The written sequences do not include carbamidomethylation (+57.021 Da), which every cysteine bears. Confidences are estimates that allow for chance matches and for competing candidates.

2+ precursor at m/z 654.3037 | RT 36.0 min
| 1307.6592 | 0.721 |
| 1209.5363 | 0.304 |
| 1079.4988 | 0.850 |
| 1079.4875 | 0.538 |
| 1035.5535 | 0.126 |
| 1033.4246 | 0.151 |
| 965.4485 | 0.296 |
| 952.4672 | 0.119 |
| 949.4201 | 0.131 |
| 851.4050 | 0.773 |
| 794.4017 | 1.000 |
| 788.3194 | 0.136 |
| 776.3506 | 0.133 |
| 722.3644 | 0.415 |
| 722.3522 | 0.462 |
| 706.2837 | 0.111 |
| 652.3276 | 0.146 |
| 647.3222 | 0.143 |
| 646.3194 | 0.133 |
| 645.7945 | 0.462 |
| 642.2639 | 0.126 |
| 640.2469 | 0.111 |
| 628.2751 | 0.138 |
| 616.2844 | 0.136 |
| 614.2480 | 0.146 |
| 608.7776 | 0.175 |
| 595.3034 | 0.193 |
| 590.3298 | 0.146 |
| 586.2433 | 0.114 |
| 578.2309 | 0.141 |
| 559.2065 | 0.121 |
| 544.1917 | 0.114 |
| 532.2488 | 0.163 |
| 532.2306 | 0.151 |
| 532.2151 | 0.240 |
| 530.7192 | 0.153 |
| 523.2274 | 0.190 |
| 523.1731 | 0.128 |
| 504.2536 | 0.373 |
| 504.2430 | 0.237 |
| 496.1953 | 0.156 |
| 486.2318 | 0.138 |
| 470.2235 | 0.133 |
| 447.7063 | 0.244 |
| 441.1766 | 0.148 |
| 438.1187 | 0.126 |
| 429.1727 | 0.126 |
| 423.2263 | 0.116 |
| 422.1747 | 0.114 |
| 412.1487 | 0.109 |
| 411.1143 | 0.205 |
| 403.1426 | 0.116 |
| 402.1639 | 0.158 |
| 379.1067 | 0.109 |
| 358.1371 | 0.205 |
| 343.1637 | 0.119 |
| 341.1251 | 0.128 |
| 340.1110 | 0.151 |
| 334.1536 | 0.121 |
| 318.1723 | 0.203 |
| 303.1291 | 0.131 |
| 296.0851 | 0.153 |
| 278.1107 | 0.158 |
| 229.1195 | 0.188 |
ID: VENNEAFWGNK
Probability: 99%
Modified residues: none; Monoisotopic mass: 1306.5942 Da; Share of listed intensity explained: 28%; Cleavages seen: 6 of 10; Measured neutral mass: 1306.593 Da; Stretches of unproven order: V1-E2, A6-F7, G9-K11
Annotation:
318.1723,y3+
504.2536,y4+
722.3644,y6+
851.4050,y7+
965.4485,y8+
1079.4875,y9+
229.1195,b2+
343.1637,b3+
586.2433,b5+
640.2469,b6-NH3+
645.7945,p-NH3++
358.1371,int. ENN
429.1727,int. NNEA

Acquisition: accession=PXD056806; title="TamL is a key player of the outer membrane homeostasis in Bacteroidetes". The biological material was derived from Flavobacterium johnsoniae. Sample details: medium: CYE medium. Protease for the digest: trypsin. The instrument used was timsTOF Pro.